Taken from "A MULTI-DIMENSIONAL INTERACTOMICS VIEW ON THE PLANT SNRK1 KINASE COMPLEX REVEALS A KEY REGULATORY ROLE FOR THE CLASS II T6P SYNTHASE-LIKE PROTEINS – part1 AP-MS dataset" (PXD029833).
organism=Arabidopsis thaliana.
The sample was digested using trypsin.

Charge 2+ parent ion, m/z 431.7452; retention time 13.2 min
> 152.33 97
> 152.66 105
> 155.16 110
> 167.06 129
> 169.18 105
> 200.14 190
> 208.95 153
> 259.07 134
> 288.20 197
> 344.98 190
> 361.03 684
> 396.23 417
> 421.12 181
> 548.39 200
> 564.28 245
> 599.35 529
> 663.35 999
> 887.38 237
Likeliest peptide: KAVEM(ox)LR
Match confidence: 80%
Could also be: AKVEM(ox)LR, 10%
These differ by one swap of neighbours.
Measured neutral mass: 861.476 Da
Ion assignments (top candidate): 663.35 = y5, 599.35 = y5-CH4SO, 564.28 = y4, 288.20 = y2, 200.14 = b2